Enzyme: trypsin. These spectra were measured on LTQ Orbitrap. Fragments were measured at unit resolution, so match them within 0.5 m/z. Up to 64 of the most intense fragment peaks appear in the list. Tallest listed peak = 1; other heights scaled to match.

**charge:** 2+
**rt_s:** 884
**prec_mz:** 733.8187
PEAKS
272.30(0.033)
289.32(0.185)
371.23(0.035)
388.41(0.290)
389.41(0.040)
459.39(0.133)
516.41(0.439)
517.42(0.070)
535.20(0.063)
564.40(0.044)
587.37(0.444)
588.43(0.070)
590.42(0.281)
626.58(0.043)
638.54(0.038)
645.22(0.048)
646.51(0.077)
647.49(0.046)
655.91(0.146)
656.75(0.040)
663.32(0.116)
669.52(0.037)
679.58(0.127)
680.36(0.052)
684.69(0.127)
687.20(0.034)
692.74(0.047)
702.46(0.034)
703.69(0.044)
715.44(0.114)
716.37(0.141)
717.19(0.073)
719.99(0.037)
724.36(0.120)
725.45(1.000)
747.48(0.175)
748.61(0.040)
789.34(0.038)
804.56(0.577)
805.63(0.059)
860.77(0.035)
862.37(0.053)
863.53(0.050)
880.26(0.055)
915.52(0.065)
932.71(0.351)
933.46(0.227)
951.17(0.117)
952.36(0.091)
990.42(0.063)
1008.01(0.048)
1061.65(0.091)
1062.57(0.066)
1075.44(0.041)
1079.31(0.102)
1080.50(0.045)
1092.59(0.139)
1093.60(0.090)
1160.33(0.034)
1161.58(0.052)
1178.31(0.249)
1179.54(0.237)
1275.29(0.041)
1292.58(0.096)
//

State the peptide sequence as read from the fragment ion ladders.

Neutral precursor mass: 1465.623 Da, from m/z 733.8187 at charge 2+.

In the y series, reading runs from the C-terminus and begins at water plus a proton (19.018):
y2 289.32: +270.30 = a gap, perhaps N + R
y3 388.41: +99.09 = V
y4 459.39: +70.98 = A
y5 516.41: +57.02 = G
y6 587.37: +70.96 = A
y7 747.48: +160.11 = C(+57.02)
y8 804.56: +57.08 = G
y9 932.71: +128.15 = K/Q
y10 1092.59: +159.88 = C(+57.02)
Last y ion to whole peptide (MH+): 374.04 = an unresolved gap

The b-ion series, read from the N-terminus, with a start of 1.007 (one proton):
b 535.20: +534.19 = an unresolved gap
b 663.32: +128.12 = K/Q
b 880.26: +216.94 = a gap, perhaps C(+57.02) + G
b 1079.31: +199.05 = a gap, perhaps A + K/Q
b 1292.58: +213.27 = a gap, perhaps G + R, or N + V
Mass difference, last b ion to MH+ minus H2O: 156.04 = R

b 1292.58 plus y 289.32 differs from the neutral mass plus two protons by 114.26 = N

So far the sequence reads [374.04 Da]C[+57.0215](K/Q)GC[+57.0215]AGAVNR, with masses in place of the unread parts.

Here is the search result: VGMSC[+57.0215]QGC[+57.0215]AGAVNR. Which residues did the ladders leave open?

374.04 Da is VGMS, whose residues add up to 374.162.
Whole peptide: calculated 1465.622 Da, measured 1465.623.

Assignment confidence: 99%
Assignments: 272.30 y2-NH3, 289.32 y2, 371.23 y3-NH3, 388.41 y3, 389.41 y3+i, 459.39 y4, 516.41 y5, 535.20 b5, 587.37 y6, 588.43 y6+i, 590.42 y11²⁺, 645.22 b6-H2O, 646.51 b6-NH3, 655.91 y12²⁺, 663.32 b6, 684.69 y13²⁺, 702.46 b7-H2O, 747.48 y7, 748.61 y7+i, 804.56 y8, 805.63 y8+i, 862.37 b8-H2O, 880.26 b8, 915.52 y9-NH3, 932.71 y9, 933.46 b9-H2O, 990.42 b10-H2O, 1061.65 b11-H2O, 1079.31 b11, 1080.50 b11+i, 1092.59 y10, 1093.60 y10+i, 1292.58 b13